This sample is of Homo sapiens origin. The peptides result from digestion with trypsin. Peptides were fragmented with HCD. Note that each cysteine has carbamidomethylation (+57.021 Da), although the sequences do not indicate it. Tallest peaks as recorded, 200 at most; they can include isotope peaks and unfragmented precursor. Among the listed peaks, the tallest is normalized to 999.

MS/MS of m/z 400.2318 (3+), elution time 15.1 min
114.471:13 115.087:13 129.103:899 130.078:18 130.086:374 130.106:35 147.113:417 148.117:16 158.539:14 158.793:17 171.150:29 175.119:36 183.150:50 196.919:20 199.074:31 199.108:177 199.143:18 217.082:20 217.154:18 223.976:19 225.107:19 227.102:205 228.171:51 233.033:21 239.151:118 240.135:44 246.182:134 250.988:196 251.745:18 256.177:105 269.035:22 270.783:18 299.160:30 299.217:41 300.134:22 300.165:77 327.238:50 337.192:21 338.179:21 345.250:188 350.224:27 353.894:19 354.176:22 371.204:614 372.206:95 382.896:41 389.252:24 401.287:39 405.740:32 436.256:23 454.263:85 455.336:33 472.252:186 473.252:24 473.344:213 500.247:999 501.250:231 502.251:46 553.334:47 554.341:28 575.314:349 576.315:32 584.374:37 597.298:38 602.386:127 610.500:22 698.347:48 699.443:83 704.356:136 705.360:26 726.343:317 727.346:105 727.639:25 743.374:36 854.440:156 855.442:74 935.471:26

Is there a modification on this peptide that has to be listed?
Modifications to report: none.

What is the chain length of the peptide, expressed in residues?
10 residues.

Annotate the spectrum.
y1-H2O = 129.103, y1-NH3 = 130.086, y1-H2O M+1 = 130.106, y1 = 147.113, y1 M+1 = 148.117, VV-CO internal = 171.150, EP-CO internal = 199.108, VV internal = 199.143, EP internal = 227.102, y2-H2O = 228.171, b2-NH3 = 239.151, y2 = 246.182, b2 = 256.177, y3-H2O = 327.238, y3 = 345.250, y6 2+ = 350.224, b3-NH3 = 354.176, b3 = 371.204, b3 M+1 = 372.206, y7-H2O 2+ = 405.740, PEKV internal = 454.263, y4-H2O = 455.336, a4 = 472.252, a4 M+1 = 473.252, y4 = 473.344, b4 = 500.247, b4 M+1 = 501.250, b4 M+2 = 502.251, PEKVV internal = 553.334, PEKVV internal M+1 = 554.341, y5-H2O = 584.374, b5 = 597.298, y5 = 602.386, a6 = 698.347, y6 = 699.443, b6 = 726.343, b6 M+1 = 727.346, b7 = 854.440, b7 M+1 = 855.442

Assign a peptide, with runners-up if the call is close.
VRDEPEKVVK [very strong]